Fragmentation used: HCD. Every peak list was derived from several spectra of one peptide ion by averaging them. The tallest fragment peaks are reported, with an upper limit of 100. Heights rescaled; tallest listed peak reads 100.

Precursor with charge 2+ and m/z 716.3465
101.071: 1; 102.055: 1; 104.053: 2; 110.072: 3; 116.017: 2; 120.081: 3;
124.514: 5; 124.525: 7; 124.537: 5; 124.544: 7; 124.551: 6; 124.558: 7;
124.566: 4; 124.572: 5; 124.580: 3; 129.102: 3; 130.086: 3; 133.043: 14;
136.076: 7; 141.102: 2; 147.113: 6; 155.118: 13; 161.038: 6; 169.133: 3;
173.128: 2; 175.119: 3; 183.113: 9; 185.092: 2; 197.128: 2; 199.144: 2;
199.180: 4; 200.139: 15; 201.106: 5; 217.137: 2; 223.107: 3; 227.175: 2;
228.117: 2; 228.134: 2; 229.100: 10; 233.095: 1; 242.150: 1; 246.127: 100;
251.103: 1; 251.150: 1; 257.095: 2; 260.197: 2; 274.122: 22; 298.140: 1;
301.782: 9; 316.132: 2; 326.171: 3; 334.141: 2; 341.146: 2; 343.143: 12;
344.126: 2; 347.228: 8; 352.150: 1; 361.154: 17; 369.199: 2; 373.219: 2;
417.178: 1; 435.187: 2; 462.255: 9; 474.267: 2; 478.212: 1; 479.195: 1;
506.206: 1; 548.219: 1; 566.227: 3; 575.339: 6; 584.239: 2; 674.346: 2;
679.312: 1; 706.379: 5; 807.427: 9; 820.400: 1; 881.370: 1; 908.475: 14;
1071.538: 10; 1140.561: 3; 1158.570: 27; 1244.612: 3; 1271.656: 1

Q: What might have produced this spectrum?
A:
  C(cam)LSYTTMIDSIK [secure]

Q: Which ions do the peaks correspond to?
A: 104.053 immonium M | 129.102 y1-H2O | 130.086 y1-NH3 | 133.043 a1 | 136.076 immonium Y | 147.113 y1 | 223.107 internal-SY-CO | 233.095 internal-TM | 246.127 a2 | 251.103 internal-SY | 260.197 y2 | 274.122 b2 | 316.132 internal-TTM-H2O | 334.141 internal-TTM | 343.143 b3-H2O | 347.228 y3 | 352.150 internal-SYT | 361.154 b3 | 462.255 y4 | 506.206 b4-H2O | 575.339 y5 | 706.379 y6 | 807.427 y7 | 908.475 y8 | 1071.538 y9 | 1140.561 y10-H2O | 1158.570 y10 | 1271.656 y11